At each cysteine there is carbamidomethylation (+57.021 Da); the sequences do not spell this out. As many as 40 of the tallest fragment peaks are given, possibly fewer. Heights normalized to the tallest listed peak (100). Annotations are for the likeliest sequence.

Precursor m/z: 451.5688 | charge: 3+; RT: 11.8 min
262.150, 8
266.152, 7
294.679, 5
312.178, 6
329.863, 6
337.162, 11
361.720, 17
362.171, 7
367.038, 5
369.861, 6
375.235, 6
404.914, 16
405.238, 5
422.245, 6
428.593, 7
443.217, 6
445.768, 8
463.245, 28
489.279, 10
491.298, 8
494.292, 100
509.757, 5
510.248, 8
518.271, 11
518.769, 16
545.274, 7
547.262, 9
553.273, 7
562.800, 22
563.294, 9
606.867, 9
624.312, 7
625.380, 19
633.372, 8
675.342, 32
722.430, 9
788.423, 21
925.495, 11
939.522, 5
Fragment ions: [(337.162, "AQH internal"), (375.235, "y3"), (463.245, "y8++"), (489.279, "y4"), (518.271, "y9-H2O++"), (518.769, "y9-NH3++"), (547.262, "b5-H2O"), (562.800, "y10++"), (675.342, "y6"), (788.423, "y7"), (925.495, "y8")]
Proposed sequence: EVAQHLGENTVR
Confidence in the match: very high
Mods: none; Elemental formula: C56H93N19O20; Matched intensity: 36%; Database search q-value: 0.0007; Source protein: ATP synthase subunit beta (atpD, Q1CX36); Location: 52-63; Species: Myxococcus xanthus; Precursor neutral mass: 1351.685 Da; Peptide ends: one end was not made by the enzyme

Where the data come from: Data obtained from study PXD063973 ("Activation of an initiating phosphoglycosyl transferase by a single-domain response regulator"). The biological material was derived from Myxococcus xanthus DK 1622. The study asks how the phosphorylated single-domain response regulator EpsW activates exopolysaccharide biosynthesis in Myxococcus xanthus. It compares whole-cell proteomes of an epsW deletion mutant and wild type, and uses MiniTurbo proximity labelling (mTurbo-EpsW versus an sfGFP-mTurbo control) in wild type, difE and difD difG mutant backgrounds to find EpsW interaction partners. The digestion used trypsin. The instrument was Orbitrap Exploris 480, and the fragmentation method was HCD.